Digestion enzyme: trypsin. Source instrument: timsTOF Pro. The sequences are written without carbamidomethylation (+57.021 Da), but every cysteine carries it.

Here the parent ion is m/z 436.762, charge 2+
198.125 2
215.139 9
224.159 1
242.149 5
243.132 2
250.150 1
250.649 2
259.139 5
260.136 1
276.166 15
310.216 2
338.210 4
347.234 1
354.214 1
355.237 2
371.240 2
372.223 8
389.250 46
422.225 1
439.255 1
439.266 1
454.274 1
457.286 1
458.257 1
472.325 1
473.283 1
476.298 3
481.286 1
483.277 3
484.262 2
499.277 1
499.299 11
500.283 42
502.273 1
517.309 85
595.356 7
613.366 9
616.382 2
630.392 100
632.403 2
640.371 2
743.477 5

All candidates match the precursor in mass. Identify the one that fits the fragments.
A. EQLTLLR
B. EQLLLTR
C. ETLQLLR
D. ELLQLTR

Answer: D
Compare the matched b and y ions: 1 for A, 3 for B, 1 for C and 6 for D.

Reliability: confident
Fragment matches:
- a2, 215.139
- int LQ, 242.149
- b2, 243.132
- y4-H2O²⁺, 250.150
- y2-NH3, 259.139
- y2, 276.166
- b3-H2O, 338.210
- int LLQ, 355.237
- y3-H2O, 371.240
- y3-NH3, 372.223
- y3, 389.250
- y4-H2O, 499.299
- y4-NH3, 500.283
- y4, 517.309
- y5-NH3, 613.366
- y5, 630.392
- y6, 743.477